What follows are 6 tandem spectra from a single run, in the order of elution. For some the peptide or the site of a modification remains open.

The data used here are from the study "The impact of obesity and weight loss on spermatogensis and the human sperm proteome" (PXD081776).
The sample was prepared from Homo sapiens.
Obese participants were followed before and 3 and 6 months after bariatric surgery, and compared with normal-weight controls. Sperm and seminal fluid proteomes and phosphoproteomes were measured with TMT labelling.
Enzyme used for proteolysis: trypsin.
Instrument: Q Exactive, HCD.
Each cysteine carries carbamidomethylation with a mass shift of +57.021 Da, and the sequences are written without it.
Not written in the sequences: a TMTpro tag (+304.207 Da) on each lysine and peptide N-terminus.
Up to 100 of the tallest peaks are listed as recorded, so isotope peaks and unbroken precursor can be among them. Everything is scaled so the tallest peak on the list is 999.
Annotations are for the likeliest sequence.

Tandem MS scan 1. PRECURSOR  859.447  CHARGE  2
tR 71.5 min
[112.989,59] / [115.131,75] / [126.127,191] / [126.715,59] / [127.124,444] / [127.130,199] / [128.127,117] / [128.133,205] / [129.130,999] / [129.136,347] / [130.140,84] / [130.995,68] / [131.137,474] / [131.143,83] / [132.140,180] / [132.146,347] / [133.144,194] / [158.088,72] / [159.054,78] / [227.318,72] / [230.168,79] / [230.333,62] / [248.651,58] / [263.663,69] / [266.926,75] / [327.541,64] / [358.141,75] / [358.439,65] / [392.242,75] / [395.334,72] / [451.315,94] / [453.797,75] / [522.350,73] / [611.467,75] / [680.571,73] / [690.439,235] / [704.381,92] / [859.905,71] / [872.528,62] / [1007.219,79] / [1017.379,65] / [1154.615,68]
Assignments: y1 +K (451.315), y2 +A (522.350), y4 +PA (690.439), b1 +S (392.242), b5-H3PO4 (704.381), reporter ion (126.127), reporter ion (127.124), reporter ion (127.130), reporter ion (128.127), reporter ion (128.133), reporter ion (129.130), reporter ion (129.136), reporter ion (130.140), reporter ion (131.137), reporter ion (131.143), reporter ion (132.140), reporter ion (132.146), reporter ion (133.144)
Ranking: {"SVSGS[Phospho]PEPAAK": 0.80, "SVS[Phospho]GSPEPAAK": 0.15}
From protein: Serine/arginine repetitive matrix protein 1 (SRRM1, Q8IYB3)

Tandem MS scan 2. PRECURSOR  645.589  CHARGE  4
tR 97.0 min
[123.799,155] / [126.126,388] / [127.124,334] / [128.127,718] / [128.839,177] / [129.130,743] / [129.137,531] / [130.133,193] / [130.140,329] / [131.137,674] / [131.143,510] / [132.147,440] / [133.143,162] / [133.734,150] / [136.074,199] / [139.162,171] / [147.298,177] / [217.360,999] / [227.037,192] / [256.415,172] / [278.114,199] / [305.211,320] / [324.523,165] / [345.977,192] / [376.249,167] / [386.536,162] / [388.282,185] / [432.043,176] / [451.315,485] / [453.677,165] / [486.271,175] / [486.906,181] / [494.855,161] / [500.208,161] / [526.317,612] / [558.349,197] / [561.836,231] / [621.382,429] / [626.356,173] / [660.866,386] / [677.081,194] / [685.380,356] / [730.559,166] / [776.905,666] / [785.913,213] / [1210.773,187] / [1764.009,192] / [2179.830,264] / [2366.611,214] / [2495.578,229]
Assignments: y1 +K (451.315), y3 +SM[Oxidation] (685.380), b1 +A (376.249), b4^2 +QDK (526.317), b5^2 +A (561.836), b6^2 +E (626.356), y3-CH4SO (621.382), b7-H3PO4^2 (660.866), b9-H3PO4^2 (785.913), imm(Y) (136.074), tag ion (305.211), reporter ion (126.126), reporter ion (127.124), reporter ion (128.127), reporter ion (129.130), reporter ion (129.137), reporter ion (130.133), reporter ion (130.140), reporter ion (131.137), reporter ion (131.143), reporter ion (132.147), reporter ion (133.143)
Ranking: {"AQDKAES[Phospho]YSLISM[Oxidation]K": 0.90, "AQDKAESYS[Phospho]LISM[Oxidation]K": 0.05}
Matched intensity: 57% | From protein: A-kinase anchor protein 3 (AKAP3, O75969)

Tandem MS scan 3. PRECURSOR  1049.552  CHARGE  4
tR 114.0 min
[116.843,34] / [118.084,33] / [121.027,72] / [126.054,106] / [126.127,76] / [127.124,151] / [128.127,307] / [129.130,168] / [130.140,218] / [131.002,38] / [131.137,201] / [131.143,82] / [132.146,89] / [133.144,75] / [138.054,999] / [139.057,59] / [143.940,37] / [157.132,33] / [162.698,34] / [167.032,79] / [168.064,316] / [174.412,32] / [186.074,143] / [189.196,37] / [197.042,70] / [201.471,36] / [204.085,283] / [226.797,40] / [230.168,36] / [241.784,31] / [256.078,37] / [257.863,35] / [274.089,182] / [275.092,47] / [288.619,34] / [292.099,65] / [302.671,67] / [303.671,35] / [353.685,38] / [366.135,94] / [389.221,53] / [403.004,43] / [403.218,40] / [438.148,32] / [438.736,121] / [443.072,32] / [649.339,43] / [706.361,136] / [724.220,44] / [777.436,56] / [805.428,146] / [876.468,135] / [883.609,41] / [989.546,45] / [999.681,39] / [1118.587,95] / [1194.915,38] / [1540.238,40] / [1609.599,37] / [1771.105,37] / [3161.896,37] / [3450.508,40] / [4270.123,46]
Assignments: y2 +KK (883.609), b3 +TQD (649.339), b4 +G (706.361), b5 +V (805.428), b6 +A (876.468), b7 +L (989.546), b8 +E (1118.587), a5 (777.436), reporter ion (126.127), reporter ion (127.124), reporter ion (128.127), reporter ion (129.130), reporter ion (130.140), reporter ion (131.137), reporter ion (131.143), reporter ion (132.146), reporter ion (133.144)
Ranking: {"TQDGVALEIQPLNS[Phospho]QEGIDNEEKDKK": 0.90}
Matched intensity: 35% | From protein: Plasma membrane calcium-transporting ATPase 4 (ATP2B4, P23634)

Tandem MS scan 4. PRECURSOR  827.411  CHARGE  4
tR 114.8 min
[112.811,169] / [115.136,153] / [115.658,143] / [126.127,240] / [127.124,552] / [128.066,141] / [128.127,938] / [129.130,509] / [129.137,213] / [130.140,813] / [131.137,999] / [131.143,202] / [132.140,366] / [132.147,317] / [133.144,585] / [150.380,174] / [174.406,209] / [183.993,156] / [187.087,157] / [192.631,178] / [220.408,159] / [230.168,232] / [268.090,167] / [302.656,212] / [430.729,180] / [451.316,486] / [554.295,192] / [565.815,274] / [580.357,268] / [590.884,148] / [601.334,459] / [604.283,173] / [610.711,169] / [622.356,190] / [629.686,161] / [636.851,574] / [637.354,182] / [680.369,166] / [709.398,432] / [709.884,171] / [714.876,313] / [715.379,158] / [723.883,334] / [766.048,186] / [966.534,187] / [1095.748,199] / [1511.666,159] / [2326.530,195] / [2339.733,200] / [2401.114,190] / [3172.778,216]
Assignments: y1 +K (451.316), y2 +E (580.357), y3 +E (709.398), y6 +GSL (966.534), b4^2 (565.815), b5^2 +A (601.334), b6^2 +A (636.851), b7^2 +S (680.369), b8^2 +S (723.883), b8-H2O^2 (714.876), reporter ion (126.127), reporter ion (127.124), reporter ion (128.127), reporter ion (129.130), reporter ion (129.137), reporter ion (130.140), reporter ion (131.137), reporter ion (131.143), reporter ion (132.140), reporter ion (132.147), reporter ion (133.144), b6^2 M+1 (637.354), b8-H2O^2 M+1 (715.379)
Ranking: {"DYKDAASSSS[Phospho]EGNLNLGSLEEK": 0.40, "DYKDAASSS[Phospho]SEGNLNLGSLEEK": 0.30, "DYKDAASS[Phospho]SSEGNLNLGSLEEK": 0.20}
From protein: A-kinase anchor protein 4 (AKAP4, Q5JQC9)

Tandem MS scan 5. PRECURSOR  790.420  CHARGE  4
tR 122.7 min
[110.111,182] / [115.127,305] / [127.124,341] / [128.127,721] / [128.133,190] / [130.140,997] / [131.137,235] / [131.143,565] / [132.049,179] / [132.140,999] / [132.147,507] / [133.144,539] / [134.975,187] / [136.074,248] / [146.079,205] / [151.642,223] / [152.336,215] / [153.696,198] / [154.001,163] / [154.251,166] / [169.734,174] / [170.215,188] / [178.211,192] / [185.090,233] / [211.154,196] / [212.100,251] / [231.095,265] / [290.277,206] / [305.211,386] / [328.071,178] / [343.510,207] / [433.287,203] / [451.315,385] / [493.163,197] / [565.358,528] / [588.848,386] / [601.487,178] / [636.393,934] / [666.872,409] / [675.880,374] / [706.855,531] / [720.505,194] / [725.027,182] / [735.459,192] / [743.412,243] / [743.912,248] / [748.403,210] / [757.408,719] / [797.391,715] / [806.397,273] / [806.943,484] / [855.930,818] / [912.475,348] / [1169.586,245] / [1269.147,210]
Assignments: y1 +K (451.315), y2 +N (565.358), y3 +A (636.393), y4 +V (735.459), b2^2 +KQ (433.287), b9^2 (806.397), b10^2 +V (855.930), b11^2 +L (912.475), b6-H3PO4^2 (588.848), b8-H3PO4^2 (675.880), b9-H3PO4^2 (757.408), b9-H2O^2 (797.391), b10-H3PO4^2 (806.943), int TE (231.095), imm(Y) (136.074), tag ion (305.211), reporter ion (127.124), reporter ion (128.127), reporter ion (128.133), reporter ion (130.140), reporter ion (131.137), reporter ion (131.143), reporter ion (132.140), reporter ion (132.147), reporter ion (133.144)
Ranking: {"KQGGS[Phospho]QSSYVLQTEELVANK": 0.85, "KQGGSQS[Phospho]SYVLQTEELVANK": 0.10, "KQGGSQSS[Phospho]YVLQTEELVANK": 0.05}
Matched intensity: 65% | From protein: Semenogelin-1 (SEMG1, P04279)

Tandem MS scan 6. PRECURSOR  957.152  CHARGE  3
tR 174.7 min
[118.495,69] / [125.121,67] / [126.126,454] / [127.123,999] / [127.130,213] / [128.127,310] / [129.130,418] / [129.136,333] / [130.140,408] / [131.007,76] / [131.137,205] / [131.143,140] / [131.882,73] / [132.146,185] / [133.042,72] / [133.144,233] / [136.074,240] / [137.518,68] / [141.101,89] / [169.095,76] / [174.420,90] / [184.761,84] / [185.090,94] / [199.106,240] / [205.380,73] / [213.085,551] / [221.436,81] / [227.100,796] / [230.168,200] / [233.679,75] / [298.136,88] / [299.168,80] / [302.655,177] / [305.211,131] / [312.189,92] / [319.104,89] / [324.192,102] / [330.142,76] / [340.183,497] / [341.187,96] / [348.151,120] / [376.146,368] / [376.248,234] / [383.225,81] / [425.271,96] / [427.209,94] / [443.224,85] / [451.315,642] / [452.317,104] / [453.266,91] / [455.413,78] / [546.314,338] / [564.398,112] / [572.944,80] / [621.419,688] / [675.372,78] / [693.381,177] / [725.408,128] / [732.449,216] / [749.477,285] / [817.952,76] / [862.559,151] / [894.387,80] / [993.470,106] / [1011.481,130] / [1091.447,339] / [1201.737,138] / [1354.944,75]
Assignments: y1 +K (451.315), y2 +L (564.398), y3 +G (621.419), y4 +Q (749.477), y5 +L (862.559), y8 +PEI (1201.737), b1 +A (376.248), y4-NH3 (732.449), b3-H3PO4 (546.314), b4-H3PO4 (693.381), b7-H3PO4 (1011.481), b7-H2O (1091.447), int APE (298.136), int LQG (299.168), int CGT (319.104), int PEI (340.183), int PDY (376.146), int PEIL (453.266), imm(C(cam)) (133.042), imm(Y) (136.074), tag ion (305.211), reporter ion (126.126), reporter ion (127.123), reporter ion (127.130), reporter ion (128.127), reporter ion (129.130), reporter ion (129.136), reporter ion (130.140), reporter ion (131.137), reporter ion (131.143), reporter ion (132.146), reporter ion (133.144), int PEI M+1 (341.187), y1 M+1 (452.317)
Ranking: {"AST[Phospho]FCGTPDYIAPEILQGLK": 0.55, "AS[Phospho]TFCGTPDYIAPEILQGLK": 0.45}
From protein: Protein kinase C delta type (PRKCD, Q05655)